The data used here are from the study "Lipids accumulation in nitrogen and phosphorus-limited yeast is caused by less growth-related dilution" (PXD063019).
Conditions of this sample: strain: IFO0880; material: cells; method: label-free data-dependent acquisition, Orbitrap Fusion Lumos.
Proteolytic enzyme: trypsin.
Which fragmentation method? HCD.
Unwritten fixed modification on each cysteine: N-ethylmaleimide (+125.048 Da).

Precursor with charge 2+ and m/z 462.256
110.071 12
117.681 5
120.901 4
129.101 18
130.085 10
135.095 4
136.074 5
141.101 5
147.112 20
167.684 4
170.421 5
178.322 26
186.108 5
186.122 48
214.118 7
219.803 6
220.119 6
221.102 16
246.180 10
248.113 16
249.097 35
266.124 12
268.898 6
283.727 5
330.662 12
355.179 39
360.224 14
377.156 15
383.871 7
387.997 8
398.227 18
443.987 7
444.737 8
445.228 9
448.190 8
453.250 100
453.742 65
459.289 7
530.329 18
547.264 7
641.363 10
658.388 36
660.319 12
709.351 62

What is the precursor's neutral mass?
The neutral mass is 922.497 Da, from (m/z − 1.00728) × 2.

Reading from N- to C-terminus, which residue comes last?
That is lysine (K).

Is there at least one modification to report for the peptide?
Negative.

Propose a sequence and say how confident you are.
QHQAVNVK [0.99]

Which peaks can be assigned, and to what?
147.112  y1
246.180  y2
360.224  y3
459.289  y4
530.329  y5
658.388  y6
398.227  y7^2
266.124  b2
129.101  y1-H2O
130.085  y1-NH3
641.363  y6-NH3
248.113  b2-H2O
249.097  b2-NH3
377.156  b3-NH3
448.190  b4-NH3
547.264  b5-NH3
660.319  b6-H2O
330.662  b6-H2O^2
453.250  parent-H2O^2
453.742  parent-NH3^2
186.122  int VN-CO
214.118  int VN
110.071  immonium H

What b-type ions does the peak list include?
b2.

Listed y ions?
y1, y2, y3, y4, y5, y6 and y7.